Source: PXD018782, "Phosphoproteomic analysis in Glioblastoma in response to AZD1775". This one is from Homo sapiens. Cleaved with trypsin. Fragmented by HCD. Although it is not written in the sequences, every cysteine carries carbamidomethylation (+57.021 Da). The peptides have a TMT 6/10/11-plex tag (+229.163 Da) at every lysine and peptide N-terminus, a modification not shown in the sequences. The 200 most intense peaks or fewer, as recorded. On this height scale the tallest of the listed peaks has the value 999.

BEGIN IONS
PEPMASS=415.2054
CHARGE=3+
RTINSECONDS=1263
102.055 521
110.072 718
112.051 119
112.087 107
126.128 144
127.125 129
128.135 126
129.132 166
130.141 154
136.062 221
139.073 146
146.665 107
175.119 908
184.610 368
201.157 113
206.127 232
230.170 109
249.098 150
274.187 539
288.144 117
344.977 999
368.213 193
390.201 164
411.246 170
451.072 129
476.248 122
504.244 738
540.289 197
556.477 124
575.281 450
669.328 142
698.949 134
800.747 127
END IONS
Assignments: y1 175.119; b2 504.244; imm(H) 110.072; y2 274.187; imm(E) 102.055; b3 575.281; y3²⁺ 206.127; y4 540.289; y3 411.246; tag reporter 129.132; b1 390.201; tag reporter 130.141; tag reporter 126.128; y5 669.328; tag reporter 127.125; tag reporter 128.135; a2 476.248; cleaved tag 230.170; imm(R-NH3) 112.087
Match: CNAEEHVR (high, 99%)
Chemical formula: C47[13C]4H83N16[15N]O17S | Precursor mass error: -2.8 ppm | Share of listed intensity explained: 66% | Cleavages seen: 7 of 7 | Source protein: Lysosome-associated membrane glycoprotein 1 (LAMP1, P11279) | Location: 338-345 | Species: Homo sapiens | Measured neutral mass: 1242.594 Da